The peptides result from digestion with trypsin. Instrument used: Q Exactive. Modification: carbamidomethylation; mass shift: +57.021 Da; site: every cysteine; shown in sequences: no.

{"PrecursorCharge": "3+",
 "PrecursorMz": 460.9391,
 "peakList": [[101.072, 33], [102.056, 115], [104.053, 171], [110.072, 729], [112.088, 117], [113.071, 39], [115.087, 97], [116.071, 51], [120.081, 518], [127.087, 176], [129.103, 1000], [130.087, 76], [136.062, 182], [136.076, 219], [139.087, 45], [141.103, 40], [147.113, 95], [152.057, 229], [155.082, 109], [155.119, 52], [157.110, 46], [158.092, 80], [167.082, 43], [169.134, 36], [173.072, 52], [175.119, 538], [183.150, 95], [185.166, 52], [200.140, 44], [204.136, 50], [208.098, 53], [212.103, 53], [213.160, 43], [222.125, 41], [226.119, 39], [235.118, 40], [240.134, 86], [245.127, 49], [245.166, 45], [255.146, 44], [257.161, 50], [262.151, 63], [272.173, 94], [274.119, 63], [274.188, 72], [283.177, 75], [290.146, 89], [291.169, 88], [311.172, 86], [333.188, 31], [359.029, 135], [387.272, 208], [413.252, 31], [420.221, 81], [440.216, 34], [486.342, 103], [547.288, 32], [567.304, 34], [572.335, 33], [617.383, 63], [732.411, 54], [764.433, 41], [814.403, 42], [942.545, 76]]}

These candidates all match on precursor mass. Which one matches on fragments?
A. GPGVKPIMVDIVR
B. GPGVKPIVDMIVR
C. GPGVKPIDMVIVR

Option: C; peptide: GPGVKPIDMVIVR. Matched fragment ions of the b and y series: 8 for A, 8 for B and 11 for C.

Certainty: 99%
Ions assigned:
175.119: y1+
387.272: y3+
127.087: a2+
104.053: imm. M
112.088: imm. R-NH3
155.082: b2+
486.342: y4+
311.172: b4+
158.092: y1-NH3+
942.545: y8+
283.177: a4+
274.188: y2+
617.383: y5+
732.411: y6+
212.103: b3+
257.161: y2-NH3+
157.110: y1-H2O+
764.433: b8+